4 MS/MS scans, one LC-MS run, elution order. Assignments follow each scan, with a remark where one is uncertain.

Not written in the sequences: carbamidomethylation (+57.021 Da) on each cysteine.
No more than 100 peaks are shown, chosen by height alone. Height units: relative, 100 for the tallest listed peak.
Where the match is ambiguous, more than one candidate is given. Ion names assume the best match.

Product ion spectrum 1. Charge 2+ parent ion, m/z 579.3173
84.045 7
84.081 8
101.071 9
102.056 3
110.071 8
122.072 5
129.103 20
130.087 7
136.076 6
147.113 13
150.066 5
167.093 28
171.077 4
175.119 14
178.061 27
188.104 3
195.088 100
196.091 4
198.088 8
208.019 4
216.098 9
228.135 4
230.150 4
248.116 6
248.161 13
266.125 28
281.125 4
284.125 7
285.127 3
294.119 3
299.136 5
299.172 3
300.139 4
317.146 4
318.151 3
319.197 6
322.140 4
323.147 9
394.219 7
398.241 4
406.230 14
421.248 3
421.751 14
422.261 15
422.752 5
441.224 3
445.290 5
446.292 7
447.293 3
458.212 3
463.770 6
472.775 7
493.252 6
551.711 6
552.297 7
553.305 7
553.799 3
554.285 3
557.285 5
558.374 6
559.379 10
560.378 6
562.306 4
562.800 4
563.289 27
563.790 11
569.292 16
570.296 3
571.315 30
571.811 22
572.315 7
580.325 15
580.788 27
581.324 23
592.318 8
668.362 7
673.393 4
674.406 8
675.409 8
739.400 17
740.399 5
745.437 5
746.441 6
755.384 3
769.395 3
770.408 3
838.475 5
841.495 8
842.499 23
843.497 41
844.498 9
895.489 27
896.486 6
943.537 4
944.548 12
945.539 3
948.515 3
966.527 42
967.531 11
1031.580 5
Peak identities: 175.12 y1 +R; 445.29 y4 +AAK; 558.37 y5 +I; 673.39 y6 +D; 841.50 y8 +PA; 421.25 y8 2+; 216.10 b2 +QS; 317.15 b3 +T; 198.09 b2-H2O; 299.14 b3-H2O; 101.07 a1; 188.10 a2; 84.05 Imm-Q-NH3; 84.08 Imm-K-NH3
Sequences that fit:
#1 QSTPADIAAKR: 90%
Formula: C48H84N16O17
Precursor error: +0.0 ppm

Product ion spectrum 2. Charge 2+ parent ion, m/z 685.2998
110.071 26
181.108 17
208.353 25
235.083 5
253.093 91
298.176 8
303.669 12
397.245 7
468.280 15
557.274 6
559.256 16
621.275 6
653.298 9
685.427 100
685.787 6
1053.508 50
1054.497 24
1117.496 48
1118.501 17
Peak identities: 1117.50 y12; 559.26 y12 2+; 253.09 b2 +HD; 235.08 b2-H2O; 110.07 Imm-H; 1118.50 y12 iso1
Sequences that fit:
#1 HDGDGGDAGREAGR: 60%
#2 none of these: 40%

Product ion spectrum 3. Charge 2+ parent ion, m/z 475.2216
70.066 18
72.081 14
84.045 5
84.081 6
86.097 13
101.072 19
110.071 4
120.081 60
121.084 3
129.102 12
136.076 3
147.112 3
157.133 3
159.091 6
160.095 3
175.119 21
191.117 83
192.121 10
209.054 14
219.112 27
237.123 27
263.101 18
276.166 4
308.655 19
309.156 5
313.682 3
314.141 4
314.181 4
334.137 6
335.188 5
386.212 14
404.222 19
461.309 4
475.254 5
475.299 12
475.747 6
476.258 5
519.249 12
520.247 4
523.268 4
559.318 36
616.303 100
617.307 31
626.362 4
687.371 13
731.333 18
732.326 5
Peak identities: 175.12 y1 +R; 404.22 y3 +TQ; 519.25 y4 +D; 616.30 y5 +P; 308.66 y5 2+; 731.33 y6 +D; 219.11 b2 +AF; 334.14 b3 +D; 386.21 y3-H2O; 191.12 a2; 263.10 internal-FD; 70.07 Imm-P; 84.05 Imm-Q-NH3; 101.07 Imm-Q; 120.08 Imm-F; 121.08 Imm-F iso1; 192.12 a2 iso1; 309.16 y5 2+ iso1; 520.25 y4 iso1; 617.31 y5 iso1
Sequences that fit:
#1 AFDPDTQR: 99%
Formula: C40H60N12O15
Precursor error: -1.5 ppm

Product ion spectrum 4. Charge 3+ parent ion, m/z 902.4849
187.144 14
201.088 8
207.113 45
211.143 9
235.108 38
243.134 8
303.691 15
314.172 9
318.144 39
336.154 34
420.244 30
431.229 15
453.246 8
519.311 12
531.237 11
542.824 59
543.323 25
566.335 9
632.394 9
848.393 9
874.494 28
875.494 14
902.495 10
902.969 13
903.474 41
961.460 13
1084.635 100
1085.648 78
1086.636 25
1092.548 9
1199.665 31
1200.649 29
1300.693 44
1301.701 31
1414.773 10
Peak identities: 420.24 y4; 519.31 y5 +V; 632.39 y6 +I; 874.49 y8 +NQ; 1084.64 y10 +PL; 542.82 y10 2+; 1199.67 y11 +D; 1300.69 y12 +T; 235.11 b2 +SF; 336.15 b3 +T; 1092.55 b10; 318.14 b3-H2O; 431.23 b4-H2O; 961.46 b9-H2O; 207.11 a2; 201.09 internal-EA; 211.14 internal-PL; 243.13 internal-EI; 314.17 internal-LEA; 453.25 internal-PLNQ; 543.32 y10 2+ iso1; 875.49 y8 iso1; 1301.70 y12 iso1
Sequences that fit:
#1 SFTISSNEILEALTDPLNQIVSSVK: 90%
Formula: C119H197N29O42
Precursor error: +5.8 ppm

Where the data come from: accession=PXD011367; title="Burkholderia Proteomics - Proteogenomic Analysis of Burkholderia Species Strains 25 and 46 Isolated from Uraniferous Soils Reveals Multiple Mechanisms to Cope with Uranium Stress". This one is from Burkholderia sp. H5.7(2011). Experimental condition: strain: SRS-46; genome: SAMN08567954; material: cells; treatment: untreated (no uranium); dose: 0 µM uranium; time: 1 day; medium: 4 M medium with 0.04% yeast extract. The protease here was trypsin. MS instrument: Q Exactive.